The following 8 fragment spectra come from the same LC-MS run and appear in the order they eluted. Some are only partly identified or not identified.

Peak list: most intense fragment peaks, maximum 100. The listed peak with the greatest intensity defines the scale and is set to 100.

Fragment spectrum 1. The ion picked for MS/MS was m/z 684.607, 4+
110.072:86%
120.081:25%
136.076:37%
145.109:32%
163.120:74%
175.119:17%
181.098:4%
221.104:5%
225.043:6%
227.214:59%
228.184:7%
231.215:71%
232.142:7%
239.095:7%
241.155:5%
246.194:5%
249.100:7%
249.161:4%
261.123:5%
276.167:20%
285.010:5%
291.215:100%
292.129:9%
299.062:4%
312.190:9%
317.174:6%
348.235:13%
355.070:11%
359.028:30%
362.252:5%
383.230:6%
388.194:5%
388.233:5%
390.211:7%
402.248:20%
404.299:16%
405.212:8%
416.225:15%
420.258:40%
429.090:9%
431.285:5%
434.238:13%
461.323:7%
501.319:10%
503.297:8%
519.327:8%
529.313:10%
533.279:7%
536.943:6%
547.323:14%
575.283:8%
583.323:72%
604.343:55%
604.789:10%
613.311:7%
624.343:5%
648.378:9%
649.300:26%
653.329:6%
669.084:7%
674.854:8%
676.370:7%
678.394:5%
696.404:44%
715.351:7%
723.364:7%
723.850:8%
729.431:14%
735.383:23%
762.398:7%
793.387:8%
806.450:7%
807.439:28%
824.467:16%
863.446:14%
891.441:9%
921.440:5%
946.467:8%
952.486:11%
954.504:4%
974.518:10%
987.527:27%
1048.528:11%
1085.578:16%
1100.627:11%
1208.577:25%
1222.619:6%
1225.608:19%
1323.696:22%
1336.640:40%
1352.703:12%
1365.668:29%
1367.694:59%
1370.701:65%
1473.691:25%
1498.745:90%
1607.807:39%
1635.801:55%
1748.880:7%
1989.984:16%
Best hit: (itraq4)-KSTTLGM(ox)QTFDQHLYQLYEK(itraq4)
Assignment confidence: probable
Runners-up: none close
Formula: C117[13C]6H191N29[15N]2O37S | Theoretical neutral mass: 2734.3880 Da | Share of listed intensity explained: 43% | Bonds covered: 9 of 19 | Taxon: Neisseria gonorrhoeae | Order taken from the database: K1-D11
Interpreted peaks: 110.072 is Imm-H, 120.081 is Imm-F, 136.076 is Imm-Y, 145.109 is tag ion, 291.215 is y1, 402.248 is y2-H2O, 405.212 is internal LYQ, 420.258 is y2, 583.323 is y3, 674.854 is y9-NH3^2+, 678.394 is y4-H2O, 696.404 is y4, 806.450 is y5-H2O, 807.439 is y5-NH3, 824.467 is y5, 987.527 is y6, 1100.627 is y7, 1370.701 is b11, 1498.745 is b12, 1607.807 is a13, 1635.801 is b13, 1748.880 is b14

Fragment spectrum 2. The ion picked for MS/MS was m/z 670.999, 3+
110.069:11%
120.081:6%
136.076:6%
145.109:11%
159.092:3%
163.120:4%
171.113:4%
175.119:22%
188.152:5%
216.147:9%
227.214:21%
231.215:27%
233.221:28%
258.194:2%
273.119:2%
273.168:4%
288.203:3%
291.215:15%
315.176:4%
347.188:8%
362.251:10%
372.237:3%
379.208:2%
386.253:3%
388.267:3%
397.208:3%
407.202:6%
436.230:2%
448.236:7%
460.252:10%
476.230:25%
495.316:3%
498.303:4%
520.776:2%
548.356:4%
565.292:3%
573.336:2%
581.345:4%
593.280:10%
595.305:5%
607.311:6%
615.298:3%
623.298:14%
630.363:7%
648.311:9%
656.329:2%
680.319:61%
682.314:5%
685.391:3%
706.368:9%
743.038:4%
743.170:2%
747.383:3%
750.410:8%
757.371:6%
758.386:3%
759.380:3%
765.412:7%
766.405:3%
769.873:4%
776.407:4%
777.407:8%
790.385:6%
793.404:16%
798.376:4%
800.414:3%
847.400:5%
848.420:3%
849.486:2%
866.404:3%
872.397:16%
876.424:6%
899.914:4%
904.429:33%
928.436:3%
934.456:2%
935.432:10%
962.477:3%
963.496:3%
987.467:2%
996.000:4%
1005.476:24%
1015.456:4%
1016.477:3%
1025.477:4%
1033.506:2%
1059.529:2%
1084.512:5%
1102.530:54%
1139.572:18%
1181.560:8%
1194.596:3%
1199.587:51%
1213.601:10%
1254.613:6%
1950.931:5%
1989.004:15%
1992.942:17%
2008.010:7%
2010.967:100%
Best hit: (itraq4)-AMEFGLP(ox)PTGGC(cam)GIGIDR at M+3
Assignment confidence: secure
Runners-up: none close
Formula: C83[13C]3H138N23[15N]O27S2 | Theoretical neutral mass: 2006.9676 Da | Share of listed intensity explained: 37% | Bonds covered: 15 of 17 | Taxon: Neisseria gonorrhoeae | Order taken from the database: G15-D17
Interpreted peaks: 120.081 is Imm-F, 145.109 is tag ion, 175.119 is y1, 188.152 is a1, 216.147 is b1, 273.119 is y2-NH3, 347.188 is b2, 448.236 is a3, 460.252 is y4, 476.230 is b3, 573.336 is y5, 595.305 is a4, 623.298 is b4, 630.363 is y6, 656.329 is y13-NH3^2+, 680.319 is b5, 765.412 is a6, 790.385 is y7, 793.404 is b6, 847.400 is y8, 904.429 is y9, 987.467 is y10-H2O, 1005.476 is y10, 1084.512 is y11-H2O, 1102.530 is y11

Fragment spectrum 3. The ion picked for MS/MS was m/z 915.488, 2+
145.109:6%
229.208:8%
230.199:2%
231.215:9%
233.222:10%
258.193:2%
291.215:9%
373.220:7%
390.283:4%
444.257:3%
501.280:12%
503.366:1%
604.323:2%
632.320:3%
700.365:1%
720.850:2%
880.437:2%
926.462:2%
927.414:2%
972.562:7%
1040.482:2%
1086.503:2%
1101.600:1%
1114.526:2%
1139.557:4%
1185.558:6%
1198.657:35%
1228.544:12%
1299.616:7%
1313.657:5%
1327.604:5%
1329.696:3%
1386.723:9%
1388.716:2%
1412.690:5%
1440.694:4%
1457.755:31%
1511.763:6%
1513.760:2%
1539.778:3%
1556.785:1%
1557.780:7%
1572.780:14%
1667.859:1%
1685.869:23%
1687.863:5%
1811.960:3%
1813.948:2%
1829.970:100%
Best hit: (itraq4)-IDAGMPESFNVLVK(itraq4), carrying a sodium ion in place of a proton (+21.982 Da) at an undetermined site
Assignment confidence: probable
Runners-up: none close
Taxon: Neisseria gonorrhoeae
Interpreted peaks: 145.109 is tag ion, 230.199 is a1, 258.193 is b1, 291.215 is y1, 373.220 is b2, 390.283 is y2, 444.257 is b3, 501.280 is b4, 503.366 is y3, 604.323 is a5, 632.320 is b5, 1101.600 is y8, 1198.657 is y9, 1228.544 is b10, 1299.616 is a11, 1327.604 is b11, 1329.696 is y10, 1386.723 is y11, 1412.690 is a12, 1440.694 is b12, 1457.755 is y12, 1572.780 is y13, 1829.970 is p

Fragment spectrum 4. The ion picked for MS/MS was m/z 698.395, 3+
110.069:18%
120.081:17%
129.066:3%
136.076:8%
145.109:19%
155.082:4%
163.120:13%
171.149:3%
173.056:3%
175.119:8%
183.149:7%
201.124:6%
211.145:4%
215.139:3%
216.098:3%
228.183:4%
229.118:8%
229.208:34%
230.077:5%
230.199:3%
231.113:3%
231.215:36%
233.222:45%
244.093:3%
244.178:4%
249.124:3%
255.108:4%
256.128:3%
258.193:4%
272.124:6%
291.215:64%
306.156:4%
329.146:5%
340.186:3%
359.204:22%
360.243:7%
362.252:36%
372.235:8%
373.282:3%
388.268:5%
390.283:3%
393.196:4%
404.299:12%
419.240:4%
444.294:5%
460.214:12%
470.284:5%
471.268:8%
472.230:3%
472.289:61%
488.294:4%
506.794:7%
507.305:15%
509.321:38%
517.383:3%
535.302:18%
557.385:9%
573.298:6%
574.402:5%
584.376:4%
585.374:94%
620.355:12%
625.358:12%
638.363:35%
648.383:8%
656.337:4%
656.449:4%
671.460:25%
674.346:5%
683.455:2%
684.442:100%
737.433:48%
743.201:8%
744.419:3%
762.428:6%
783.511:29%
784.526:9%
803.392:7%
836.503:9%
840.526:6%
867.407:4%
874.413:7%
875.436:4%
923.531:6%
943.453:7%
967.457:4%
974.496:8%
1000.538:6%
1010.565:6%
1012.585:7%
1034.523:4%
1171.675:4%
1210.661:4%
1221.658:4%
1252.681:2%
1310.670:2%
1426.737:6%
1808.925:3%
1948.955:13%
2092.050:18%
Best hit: (itraq4)-AEDITEASAQFLPGILK(itraq4) at M+2
Assignment confidence: secure
Runners-up: none close
Formula: C89[13C]6H155N21[15N]2O29 | Theoretical neutral mass: 2090.1503 Da | Share of listed intensity explained: 18% | Bonds covered: 11 of 16 | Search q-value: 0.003 | Taxon: Neisseria gonorrhoeae | Order taken from the database: A1-D3, S8-F11
Interpreted peaks: 120.081 is Imm-F, 145.109 is tag ion, 291.215 is y1, 404.299 is y2, 460.214 is b3, 517.383 is y3, 557.385 is y4-NH3, 573.298 is b4, 574.402 is y4, 656.337 is b5-H2O, 671.460 is y5, 674.346 is b5, 784.526 is y6, 803.392 is b6, 874.413 is b7, 943.453 is b8-H2O

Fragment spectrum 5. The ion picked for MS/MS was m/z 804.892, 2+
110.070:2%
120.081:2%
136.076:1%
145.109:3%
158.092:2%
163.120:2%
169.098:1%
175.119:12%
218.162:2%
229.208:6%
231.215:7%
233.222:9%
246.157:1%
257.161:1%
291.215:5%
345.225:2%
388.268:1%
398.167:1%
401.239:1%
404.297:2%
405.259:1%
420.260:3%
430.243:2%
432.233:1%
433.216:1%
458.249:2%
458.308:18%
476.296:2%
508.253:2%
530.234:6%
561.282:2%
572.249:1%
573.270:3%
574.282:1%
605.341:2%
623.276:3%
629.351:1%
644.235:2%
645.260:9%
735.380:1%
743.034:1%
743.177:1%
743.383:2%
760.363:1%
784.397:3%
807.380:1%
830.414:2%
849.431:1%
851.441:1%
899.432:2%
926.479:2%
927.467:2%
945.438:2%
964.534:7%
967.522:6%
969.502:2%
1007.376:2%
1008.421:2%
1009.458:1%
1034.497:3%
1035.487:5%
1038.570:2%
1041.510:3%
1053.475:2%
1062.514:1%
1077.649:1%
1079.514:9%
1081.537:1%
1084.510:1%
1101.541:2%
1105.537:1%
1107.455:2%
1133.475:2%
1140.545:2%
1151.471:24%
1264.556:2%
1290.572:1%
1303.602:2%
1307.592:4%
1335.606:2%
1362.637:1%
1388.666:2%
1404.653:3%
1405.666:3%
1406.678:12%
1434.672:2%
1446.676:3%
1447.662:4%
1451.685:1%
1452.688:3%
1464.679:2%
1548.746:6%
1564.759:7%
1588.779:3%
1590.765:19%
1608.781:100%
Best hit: (itraq4)-TFDDLFMDLAVR with a sodium ion in place of a proton (+21.982 Da) (unlocalised)
Assignment confidence: probable
Runners-up: none close
Interpreted peaks: 120.081 is Imm-F, 145.109 is tag ion, 158.092 is y1-NH3, 175.119 is y1, 218.162 is a1, 246.157 is b1, 257.161 is y2-NH3, 345.225 is y3, 398.167 is internal D(na)LF, 458.308 is y4, 508.253 is b3, 645.260 is b4, 851.441 is y7, 964.534 is y8, 1084.510 is y9-NH3, 1101.541 is y9, 1133.475 is b8-H2O, 1151.471 is b8, 1264.556 is b9, 1335.606 is b10, 1406.678 is a11, 1434.672 is b11, 1608.781 is p

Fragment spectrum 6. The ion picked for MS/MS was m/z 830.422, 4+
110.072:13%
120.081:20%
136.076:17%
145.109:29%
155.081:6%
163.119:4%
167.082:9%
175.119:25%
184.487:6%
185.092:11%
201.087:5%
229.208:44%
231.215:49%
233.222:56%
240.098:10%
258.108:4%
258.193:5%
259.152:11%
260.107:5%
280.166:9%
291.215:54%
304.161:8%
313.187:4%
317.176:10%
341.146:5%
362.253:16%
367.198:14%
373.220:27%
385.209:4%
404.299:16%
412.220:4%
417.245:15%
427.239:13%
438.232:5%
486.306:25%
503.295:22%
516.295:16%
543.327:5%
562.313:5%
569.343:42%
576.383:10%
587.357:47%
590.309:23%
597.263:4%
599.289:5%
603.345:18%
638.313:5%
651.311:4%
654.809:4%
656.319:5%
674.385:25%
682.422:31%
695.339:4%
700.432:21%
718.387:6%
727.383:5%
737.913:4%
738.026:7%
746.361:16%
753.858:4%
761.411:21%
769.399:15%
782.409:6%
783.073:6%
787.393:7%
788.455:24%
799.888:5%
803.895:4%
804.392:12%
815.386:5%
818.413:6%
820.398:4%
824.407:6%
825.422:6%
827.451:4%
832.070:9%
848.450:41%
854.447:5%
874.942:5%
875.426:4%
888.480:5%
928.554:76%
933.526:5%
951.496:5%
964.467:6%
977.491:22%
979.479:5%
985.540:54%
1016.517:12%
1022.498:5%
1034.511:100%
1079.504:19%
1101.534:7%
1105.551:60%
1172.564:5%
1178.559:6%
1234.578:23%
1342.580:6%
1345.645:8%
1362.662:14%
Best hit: (itraq4)-IDLTIEVPSLSAAELMQ(deam)QEAGESSASVLER
Assignment confidence: uncertain
Runners-up: (itraq4)-IDLTIEVPSLSAAELMQQEAGESSASVLER at M+1 (outside chance); (itraq4)-IDLTIEVPSLSAAELMQQ(deam)EAGESSASVLER (outside chance)
The extra dalton could be deamidation or an isotope peak.
Interpreted peaks, assuming the first: 145.109 is tag ion, 167.082 is internal PS-H2O, 175.119 is y1, 185.092 is internal PS, 201.087 is internal AE, 258.108 is internal Q(deam)Q, 258.193 is b1, 304.161 is y2, 373.220 is b2, 385.209 is internal PSLS, 417.245 is y3, 486.306 is b3, 569.343 is b4-H2O, 587.357 is b4, 603.345 is y5, 674.385 is y6, 682.422 is b5-H2O, 700.432 is b5, 746.361 is y14^2+, 761.411 is y7, 848.450 is y8, 928.554 is b7, 977.491 is y9, 1016.517 is y10-H2O, 1034.511 is y10, 1105.551 is y11, 1234.578 is y12, 1362.662 is y13

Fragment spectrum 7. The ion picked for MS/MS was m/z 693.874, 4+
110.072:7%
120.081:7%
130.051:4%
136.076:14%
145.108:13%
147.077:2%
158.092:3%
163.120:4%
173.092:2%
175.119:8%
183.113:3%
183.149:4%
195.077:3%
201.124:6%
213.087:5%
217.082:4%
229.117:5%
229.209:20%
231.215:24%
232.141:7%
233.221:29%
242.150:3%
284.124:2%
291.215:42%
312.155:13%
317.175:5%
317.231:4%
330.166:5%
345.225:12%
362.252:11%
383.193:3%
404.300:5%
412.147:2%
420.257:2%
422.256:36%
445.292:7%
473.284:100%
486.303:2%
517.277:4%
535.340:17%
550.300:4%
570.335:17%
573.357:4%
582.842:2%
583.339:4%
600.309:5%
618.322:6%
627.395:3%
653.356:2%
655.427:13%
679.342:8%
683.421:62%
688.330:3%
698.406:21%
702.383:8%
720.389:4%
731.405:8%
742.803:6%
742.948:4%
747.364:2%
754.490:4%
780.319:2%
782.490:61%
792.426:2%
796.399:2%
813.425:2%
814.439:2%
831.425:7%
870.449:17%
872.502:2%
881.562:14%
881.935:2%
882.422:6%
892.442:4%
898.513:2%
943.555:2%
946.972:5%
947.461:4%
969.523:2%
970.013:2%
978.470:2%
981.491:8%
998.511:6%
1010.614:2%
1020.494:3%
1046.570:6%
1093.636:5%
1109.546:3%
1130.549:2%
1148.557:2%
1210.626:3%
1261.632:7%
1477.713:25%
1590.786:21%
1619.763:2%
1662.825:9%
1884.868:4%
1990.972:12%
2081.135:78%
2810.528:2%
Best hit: (itraq4)-SIQPLVVETAISEIQQGDYLMK(itraq4) + a sodium ion in place of a proton (+21.982 Da) (site open)
Assignment confidence: probable
Runners-up: none close
Interpreted peaks: 136.076 is Imm-Y, 145.108 is tag ion, 173.092 is internal TA, 183.113 is internal IS-H2O, 201.124 is internal IS, 217.082 is internal SE, 229.117 is internal VE, 232.141 is b1, 242.150 is internal IQ, 291.215 is y1, 312.155 is internal VET-H2O, 317.231 is a2, 330.166 is internal VET, 345.225 is b2, 422.256 is y2, 445.292 is a3, 473.284 is b3, 535.340 is y3, 570.335 is b4, 655.427 is a5, 683.421 is b5, 698.406 is y4, 754.490 is a6, 782.490 is b6, 831.425 is y13^2+, 881.562 is b7, 881.935 is y14^2+, 892.442 is y6, 1010.614 is b8, 1020.494 is y7, 1093.636 is b9-H2O, 1130.549 is y8-H2O, 1148.557 is y8, 1261.632 is y9, 1477.713 is y11, 1590.786 is y12, 1990.972 is y16

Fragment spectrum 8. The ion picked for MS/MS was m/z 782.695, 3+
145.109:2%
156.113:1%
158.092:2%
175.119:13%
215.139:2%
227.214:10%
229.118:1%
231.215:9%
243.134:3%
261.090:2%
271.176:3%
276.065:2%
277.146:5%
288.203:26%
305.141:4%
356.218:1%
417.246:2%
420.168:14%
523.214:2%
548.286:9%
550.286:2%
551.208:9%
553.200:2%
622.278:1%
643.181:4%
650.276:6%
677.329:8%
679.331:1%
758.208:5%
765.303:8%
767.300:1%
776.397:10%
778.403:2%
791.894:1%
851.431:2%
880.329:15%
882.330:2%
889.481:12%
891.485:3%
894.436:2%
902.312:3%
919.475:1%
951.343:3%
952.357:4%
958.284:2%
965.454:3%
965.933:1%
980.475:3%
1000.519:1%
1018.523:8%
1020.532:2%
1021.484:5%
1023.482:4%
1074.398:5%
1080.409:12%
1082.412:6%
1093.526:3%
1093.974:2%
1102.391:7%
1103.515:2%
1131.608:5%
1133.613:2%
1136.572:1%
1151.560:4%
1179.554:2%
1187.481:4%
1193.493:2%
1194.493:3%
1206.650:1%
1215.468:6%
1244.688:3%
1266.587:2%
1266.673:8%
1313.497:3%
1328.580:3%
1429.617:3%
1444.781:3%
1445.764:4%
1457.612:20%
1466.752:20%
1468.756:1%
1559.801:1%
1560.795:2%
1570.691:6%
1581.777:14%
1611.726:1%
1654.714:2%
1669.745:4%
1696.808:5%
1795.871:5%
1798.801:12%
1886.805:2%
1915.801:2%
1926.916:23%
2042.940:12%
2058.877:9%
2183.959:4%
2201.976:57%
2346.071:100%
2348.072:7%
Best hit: (itraq4)-C(cam)DMVDDAELLELVEMEIR with a sodium ion in place of a proton (+21.982 Da); the site is not settled
Assignment confidence: probable
Runners-up: none close
Taxon: Neisseria gonorrhoeae
Interpreted peaks: 145.109 is tag ion, 158.092 is y1-NH3, 175.119 is y1, 215.139 is internal LE-CO, 229.118 is internal VE, 243.134 is internal LE, 261.090 is internal EM, 271.176 is y2-NH3, 277.146 is a1, 288.203 is y2, 305.141 is b1, 356.218 is internal LLE, 417.246 is y3, 420.168 is b2, 523.214 is a3, 548.286 is y4, 551.208 is b3, 622.278 is a4, 650.276 is b4, 677.329 is y5, 765.303 is b5, 776.397 is y6, 880.329 is b6, 889.481 is y7, 1000.519 is y8-H2O, 1018.523 is y8, 1021.484 is y17^2+, 1074.398 is a8, 1102.391 is b8, 1131.608 is y9, 1187.481 is a9, 1215.468 is b9, 1244.688 is y10, 1429.617 is a11, 1457.612 is b11, 1466.752 is y12, 1570.691 is b12, 1581.777 is y13, 1669.745 is b13, 1696.808 is y14, 1795.871 is y15, 1798.801 is b14, 1926.916 is y16, 2058.877 is b16, 2346.071 is p

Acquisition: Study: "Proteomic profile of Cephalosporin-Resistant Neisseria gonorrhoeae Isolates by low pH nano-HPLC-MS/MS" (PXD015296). Source organism: Neisseria gonorrhoeae. Sample details: material: cells; medium: GC agar; time: 20 h growth; extract: whole-cell lysate, tryptic peptides; itraq channels: reference strain ATCC 49226 (114) and three cephalosporin-resistant clinical isolates (115, 116, 117). The peptides result from digestion with trypsin. The spectra were recorded on Q Exactive.